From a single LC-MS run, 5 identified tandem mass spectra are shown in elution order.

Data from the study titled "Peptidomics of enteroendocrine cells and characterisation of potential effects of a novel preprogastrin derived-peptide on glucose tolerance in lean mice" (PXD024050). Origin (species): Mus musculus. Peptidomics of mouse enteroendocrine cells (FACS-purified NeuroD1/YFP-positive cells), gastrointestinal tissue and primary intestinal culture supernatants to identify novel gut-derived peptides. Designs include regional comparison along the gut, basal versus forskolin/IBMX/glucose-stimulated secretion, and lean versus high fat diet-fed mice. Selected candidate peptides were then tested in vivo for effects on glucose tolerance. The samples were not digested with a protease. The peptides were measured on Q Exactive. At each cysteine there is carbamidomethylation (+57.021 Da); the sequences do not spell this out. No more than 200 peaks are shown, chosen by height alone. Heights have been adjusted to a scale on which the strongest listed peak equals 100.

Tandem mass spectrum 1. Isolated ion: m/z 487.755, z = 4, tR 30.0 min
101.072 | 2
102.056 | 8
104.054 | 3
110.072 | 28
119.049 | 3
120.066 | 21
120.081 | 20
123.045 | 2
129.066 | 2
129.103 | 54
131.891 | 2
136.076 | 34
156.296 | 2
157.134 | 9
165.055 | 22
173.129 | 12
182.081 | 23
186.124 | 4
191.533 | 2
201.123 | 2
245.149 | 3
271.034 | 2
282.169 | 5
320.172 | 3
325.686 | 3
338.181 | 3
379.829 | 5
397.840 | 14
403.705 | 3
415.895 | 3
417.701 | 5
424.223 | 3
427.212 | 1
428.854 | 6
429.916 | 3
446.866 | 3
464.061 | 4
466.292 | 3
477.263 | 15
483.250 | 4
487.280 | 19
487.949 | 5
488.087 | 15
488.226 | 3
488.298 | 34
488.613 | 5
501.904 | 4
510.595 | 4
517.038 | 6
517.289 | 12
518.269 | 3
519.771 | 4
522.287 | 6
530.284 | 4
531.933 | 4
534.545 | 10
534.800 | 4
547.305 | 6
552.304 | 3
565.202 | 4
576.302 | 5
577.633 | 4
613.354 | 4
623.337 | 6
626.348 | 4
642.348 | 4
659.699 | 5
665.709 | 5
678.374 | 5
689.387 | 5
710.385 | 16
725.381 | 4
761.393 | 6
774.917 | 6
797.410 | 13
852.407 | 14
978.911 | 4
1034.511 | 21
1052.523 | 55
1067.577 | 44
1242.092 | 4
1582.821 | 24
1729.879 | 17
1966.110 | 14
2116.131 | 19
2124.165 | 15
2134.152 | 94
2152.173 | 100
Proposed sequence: SIHGGSGGRGVSVSSTRFVT
Confidence: highly likely
Mods: none; Cleavages seen: 9 of 19; Protein: Keratin, type I cytoskeletal 19 (Krt19, P19001)
Peak labels: 102.056 = y1-H2O | 110.072 = H immonium | 120.066 = y1 | 120.081 = F immonium | 173.129 = a2 | 201.123 = b2 | 320.172 = b3-H2O | 338.181 = b3 | 483.250 = b11^2 | 576.302 = b13^2 | 710.385 = y6 | 797.410 = y7 | 1034.511 = b12-H2O | 1052.523 = b12 | 1582.821 = b17 | 1729.879 = b18

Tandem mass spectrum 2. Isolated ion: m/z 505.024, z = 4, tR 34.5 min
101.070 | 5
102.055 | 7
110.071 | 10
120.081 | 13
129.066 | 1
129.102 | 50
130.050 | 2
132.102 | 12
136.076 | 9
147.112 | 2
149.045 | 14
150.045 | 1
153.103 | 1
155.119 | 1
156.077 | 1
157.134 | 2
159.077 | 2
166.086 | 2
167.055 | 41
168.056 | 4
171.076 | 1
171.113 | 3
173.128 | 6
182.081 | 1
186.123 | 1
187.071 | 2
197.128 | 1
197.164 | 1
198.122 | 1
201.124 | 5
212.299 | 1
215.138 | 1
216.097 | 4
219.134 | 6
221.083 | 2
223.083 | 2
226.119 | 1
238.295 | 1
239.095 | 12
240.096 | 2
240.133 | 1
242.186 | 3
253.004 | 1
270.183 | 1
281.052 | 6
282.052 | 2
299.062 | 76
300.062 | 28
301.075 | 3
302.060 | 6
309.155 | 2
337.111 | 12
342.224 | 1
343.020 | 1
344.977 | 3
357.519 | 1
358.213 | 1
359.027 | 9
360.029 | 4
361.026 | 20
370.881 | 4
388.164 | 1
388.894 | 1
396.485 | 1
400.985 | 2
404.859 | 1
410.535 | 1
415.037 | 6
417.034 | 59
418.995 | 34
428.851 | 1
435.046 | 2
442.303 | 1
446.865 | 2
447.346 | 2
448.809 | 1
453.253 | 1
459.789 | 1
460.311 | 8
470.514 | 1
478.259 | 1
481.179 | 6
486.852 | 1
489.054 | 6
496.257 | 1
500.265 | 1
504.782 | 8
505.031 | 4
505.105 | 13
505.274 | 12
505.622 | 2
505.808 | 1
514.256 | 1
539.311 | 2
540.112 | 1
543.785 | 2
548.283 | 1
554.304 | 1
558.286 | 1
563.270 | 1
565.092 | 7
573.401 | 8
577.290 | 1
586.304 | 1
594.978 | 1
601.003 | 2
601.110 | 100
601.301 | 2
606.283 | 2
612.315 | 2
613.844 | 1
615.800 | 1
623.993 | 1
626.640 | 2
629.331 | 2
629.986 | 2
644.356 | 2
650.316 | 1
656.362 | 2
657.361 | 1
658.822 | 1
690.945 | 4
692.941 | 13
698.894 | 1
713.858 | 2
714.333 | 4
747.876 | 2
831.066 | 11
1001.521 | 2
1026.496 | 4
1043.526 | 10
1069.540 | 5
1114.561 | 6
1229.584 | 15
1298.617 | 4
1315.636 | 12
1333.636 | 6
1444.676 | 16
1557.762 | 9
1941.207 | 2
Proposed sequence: KSHYKVGENADSQIKLSI
Confidence: highly likely
Mods: none; Cleavages seen: 9 of 17
Peak labels: 101.070 = Q immonium | 102.055 = E immonium | 110.071 = H immonium | 132.102 = y1 | 136.076 = Y immonium | 198.122 = b2-H2O | 201.124 = y2-H2O | 219.134 = y2 | 342.224 = y6-H2O^2 | 410.535 = b11^3 | 442.303 = y4-H2O | 460.311 = y4 | 573.401 = y5 | 629.331 = b17^3 | 644.356 = b5 | 658.822 = b12^2 | 714.333 = b13-NH3^2 | 1026.496 = b9-NH3 | 1043.526 = b9 | 1114.561 = b10 | 1229.584 = b11 | 1298.617 = b12-H2O | 1444.676 = b13 | 1557.762 = b14

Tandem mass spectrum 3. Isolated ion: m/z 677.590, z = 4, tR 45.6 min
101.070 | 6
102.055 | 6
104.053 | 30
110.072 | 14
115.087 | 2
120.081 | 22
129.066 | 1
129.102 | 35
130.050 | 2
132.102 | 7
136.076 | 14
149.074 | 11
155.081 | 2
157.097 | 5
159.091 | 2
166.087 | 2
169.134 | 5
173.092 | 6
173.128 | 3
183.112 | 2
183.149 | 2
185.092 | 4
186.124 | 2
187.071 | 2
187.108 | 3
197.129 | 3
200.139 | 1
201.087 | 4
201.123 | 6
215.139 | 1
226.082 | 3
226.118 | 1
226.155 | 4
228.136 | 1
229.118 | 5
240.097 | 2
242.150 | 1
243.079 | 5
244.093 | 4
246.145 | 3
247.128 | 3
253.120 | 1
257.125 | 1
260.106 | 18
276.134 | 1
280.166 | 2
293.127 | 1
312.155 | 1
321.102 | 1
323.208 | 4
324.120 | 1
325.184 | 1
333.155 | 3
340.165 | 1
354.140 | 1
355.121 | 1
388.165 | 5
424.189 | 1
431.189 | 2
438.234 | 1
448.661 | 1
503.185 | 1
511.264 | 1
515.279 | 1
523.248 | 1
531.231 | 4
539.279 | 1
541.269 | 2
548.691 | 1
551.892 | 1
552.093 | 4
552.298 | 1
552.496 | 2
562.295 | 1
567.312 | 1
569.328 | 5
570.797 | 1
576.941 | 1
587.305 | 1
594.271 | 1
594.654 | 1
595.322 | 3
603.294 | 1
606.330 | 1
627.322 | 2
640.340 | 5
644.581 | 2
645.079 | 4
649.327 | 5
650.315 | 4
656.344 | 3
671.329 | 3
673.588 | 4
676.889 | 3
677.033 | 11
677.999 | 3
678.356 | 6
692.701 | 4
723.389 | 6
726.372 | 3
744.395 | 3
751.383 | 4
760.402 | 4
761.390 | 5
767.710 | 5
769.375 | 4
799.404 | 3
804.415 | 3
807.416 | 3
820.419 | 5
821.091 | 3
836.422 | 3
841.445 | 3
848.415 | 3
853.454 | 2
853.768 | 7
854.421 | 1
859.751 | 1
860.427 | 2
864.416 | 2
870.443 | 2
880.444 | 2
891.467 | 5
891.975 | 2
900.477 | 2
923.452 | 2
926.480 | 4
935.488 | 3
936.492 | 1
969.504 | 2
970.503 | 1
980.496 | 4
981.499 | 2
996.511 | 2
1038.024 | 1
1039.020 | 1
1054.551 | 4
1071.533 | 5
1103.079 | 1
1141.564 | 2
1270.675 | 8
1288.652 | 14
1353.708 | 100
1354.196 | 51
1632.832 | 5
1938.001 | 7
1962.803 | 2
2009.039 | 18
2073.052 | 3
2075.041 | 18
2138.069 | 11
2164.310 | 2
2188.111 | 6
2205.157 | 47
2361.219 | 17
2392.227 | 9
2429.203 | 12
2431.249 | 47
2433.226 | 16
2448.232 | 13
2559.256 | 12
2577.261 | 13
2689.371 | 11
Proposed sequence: MQQDPVASSHKIDAKTYREYLNL
Confidence: highly likely
Mods: none; Cleavages seen: 10 of 22; Protein: Glutathione S-transferase omega-1 (Gsto1, O09131)
Peak labels: 101.070 = Q immonium | 102.055 = E immonium | 104.053 = M immonium | 110.072 = H immonium | 132.102 = y1 | 136.076 = Y immonium | 228.136 = y2-H2O | 229.118 = y2-NH3 | 243.079 = b2-NH3 | 246.145 = y2 | 260.106 = b2 | 312.155 = internal-DPV | 388.165 = b3 | 503.185 = b4 | 562.295 = internal-REYL | 627.322 = y10-NH3^2 | 860.427 = b16-H2O^2 | 969.504 = y16^2 | 996.511 = y17-NH3^2 | 1054.551 = y18^2 | 1071.533 = y8 | 1103.079 = y19^2 | 1270.675 = y10 | 1288.652 = b22^2 | 1938.001 = y16 | 2009.039 = y17 | 2188.111 = y19-NH3 | 2205.157 = y19 | 2431.249 = y21-NH3 | 2448.232 = y21 | 2559.256 = b22-NH3

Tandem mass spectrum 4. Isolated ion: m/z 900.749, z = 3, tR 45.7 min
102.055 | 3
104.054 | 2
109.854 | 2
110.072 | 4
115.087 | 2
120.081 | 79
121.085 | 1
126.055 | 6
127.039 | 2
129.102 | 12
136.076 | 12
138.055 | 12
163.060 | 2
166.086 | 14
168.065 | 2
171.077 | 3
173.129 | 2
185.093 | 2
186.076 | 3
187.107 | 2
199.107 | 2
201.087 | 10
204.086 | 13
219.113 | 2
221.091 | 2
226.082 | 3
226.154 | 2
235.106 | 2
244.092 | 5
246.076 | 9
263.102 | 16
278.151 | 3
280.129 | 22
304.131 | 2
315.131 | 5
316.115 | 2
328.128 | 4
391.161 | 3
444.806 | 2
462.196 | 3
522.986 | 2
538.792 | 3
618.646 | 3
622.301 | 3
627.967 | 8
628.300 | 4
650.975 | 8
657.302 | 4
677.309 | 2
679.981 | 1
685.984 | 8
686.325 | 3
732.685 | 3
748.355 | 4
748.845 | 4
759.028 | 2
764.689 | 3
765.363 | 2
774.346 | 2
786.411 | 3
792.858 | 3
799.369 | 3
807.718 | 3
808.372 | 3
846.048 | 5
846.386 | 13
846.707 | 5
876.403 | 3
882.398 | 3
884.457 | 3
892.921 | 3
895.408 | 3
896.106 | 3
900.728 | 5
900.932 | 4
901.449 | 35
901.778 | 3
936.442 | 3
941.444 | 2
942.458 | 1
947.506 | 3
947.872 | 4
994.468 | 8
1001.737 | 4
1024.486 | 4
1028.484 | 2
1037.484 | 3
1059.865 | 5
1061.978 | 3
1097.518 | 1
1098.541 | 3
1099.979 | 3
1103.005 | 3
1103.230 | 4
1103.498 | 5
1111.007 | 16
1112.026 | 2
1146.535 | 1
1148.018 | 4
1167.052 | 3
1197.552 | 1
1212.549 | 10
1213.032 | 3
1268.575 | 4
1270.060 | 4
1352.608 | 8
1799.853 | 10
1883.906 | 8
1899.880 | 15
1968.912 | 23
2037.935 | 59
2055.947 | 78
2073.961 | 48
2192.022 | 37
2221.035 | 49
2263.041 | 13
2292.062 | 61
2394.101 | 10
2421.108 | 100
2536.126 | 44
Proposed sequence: (ac)-MEEQQRARSHTVTTTTSSFAENF
Confidence: highly likely
Mods: acetylation on the N-terminus; Cleavages seen: 7 of 22; Protein: CKLF-like MARVEL transmembrane domain-containing protein 8 (Cmtm8, Q9CZR4)
Peak labels: 102.055 = E immonium | 104.054 = M immonium | 110.072 = H immonium | 120.081 = F immonium | 121.085 = F immonium isotope | 166.086 = y1 | 201.087 = internal-AE | 219.113 = internal-FA | 226.082 = internal-EN-H2O | 235.106 = internal-SF | 244.092 = internal-EN | 263.102 = y2-NH3 | 280.129 = y2 | 315.131 = internal-AEN | 391.161 = y3-H2O | 462.196 = y4-H2O | 748.355 = b12^2 | 941.444 = b16-H2O^2 | 1028.484 = b18-H2O^2 | 1037.484 = b18^2 | 1111.007 = b19^2 | 1146.535 = b20^2 | 1899.880 = b16 | 1968.912 = b17-H2O | 2055.947 = b18-H2O | 2073.961 = b18 | 2221.035 = b19 | 2292.062 = b20 | 2421.108 = b21

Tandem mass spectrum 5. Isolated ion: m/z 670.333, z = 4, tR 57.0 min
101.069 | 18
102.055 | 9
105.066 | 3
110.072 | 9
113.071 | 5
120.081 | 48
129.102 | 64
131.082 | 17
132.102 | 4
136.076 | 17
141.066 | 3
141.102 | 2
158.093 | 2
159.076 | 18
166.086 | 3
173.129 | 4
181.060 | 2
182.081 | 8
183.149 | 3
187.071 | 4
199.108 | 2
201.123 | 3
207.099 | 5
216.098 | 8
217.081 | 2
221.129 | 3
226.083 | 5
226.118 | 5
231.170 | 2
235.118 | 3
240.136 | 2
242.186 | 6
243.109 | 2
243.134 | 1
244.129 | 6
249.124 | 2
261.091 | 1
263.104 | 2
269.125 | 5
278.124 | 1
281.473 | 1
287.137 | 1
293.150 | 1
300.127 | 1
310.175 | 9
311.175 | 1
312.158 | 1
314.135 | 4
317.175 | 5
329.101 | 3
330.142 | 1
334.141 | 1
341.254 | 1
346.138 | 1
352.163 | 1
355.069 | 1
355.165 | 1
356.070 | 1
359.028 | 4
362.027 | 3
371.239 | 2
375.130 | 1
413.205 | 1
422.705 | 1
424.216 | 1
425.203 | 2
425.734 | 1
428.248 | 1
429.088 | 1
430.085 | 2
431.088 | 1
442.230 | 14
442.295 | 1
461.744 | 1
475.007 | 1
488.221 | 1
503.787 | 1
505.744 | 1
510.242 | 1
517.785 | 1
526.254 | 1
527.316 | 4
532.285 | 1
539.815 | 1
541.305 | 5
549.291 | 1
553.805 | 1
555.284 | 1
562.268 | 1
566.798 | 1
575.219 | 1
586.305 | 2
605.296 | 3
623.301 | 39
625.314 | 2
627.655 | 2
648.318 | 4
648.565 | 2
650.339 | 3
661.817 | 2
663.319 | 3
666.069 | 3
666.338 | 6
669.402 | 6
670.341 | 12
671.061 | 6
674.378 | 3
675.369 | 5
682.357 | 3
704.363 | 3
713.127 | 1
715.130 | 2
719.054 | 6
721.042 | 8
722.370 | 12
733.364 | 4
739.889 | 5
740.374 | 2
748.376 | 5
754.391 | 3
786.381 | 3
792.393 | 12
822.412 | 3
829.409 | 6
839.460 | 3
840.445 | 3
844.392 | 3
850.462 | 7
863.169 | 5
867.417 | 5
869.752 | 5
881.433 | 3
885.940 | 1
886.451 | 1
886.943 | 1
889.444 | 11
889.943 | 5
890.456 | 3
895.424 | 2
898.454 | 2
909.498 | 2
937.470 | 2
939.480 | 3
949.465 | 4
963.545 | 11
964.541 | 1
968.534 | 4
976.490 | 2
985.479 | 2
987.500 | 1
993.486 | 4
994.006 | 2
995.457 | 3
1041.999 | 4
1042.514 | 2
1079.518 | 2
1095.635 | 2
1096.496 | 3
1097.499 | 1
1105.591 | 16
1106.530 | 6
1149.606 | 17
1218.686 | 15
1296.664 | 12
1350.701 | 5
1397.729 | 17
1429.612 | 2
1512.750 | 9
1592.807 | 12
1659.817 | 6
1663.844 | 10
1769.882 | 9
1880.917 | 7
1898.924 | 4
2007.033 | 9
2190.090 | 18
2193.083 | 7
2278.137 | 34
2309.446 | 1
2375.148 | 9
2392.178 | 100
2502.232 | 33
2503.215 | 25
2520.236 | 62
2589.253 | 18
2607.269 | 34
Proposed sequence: ASQNSFRVEFDTFGELKVPTDKY
Confidence: almost certain
Mods: none; Cleavages seen: 17 of 22; Protein: Fumarate hydratase, mitochondrial (Fh, P97807)
Peak labels: 102.055 = E immonium | 120.081 = F immonium | 131.082 = a2 | 136.076 = Y immonium | 141.066 = b2-H2O | 159.076 = b2 | 182.081 = y1 | 187.071 = internal-GE | 199.108 = internal-PT | 216.098 = internal-SQ | 217.081 = internal-DT | 221.129 = internal-TF-CO | 242.186 = internal-LK | 243.109 = internal-QN | 243.134 = internal-EL | 244.129 = internal-DK | 249.124 = internal-TF | 263.104 = internal-FD | 269.125 = b3-H2O | 287.137 = b3 | 293.150 = y2-NH3 | 310.175 = y2 | 312.158 = y5^2 | 314.135 = internal-PTD | 330.142 = internal-SQN | 334.141 = internal-FGE | 341.254 = internal-LKV | 413.205 = internal-VPTD | 425.203 = y3 | 425.734 = y7^2 | 428.248 = internal-GELK | 442.230 = internal-PTDK | 510.242 = b9^2 | 526.254 = y4 | 532.285 = internal-FRVE | 566.798 = y10-NH3^2 | 605.296 = y5-H2O | 623.301 = y5 | 666.069 = parent-NH3^4 | 704.363 = y6-H2O | 722.370 = y6 | 748.376 = y13-NH3^2 | 850.462 = y7 | 869.752 = y22^3 | 885.940 = y15-H2O^2 | 963.545 = y8 | 964.541 = y8 isotope | 1149.606 = y10 | 1296.664 = y11 | 1397.729 = y12 | 1512.750 = y13 | 1659.817 = y14 | 2278.137 = y19 | 2375.148 = y20-NH3 | 2392.178 = y20 | 2502.232 = y21-H2O | 2503.215 = y21-H2O isotope | 2520.236 = y21 | 2589.253 = y22-H2O | 2607.269 = y22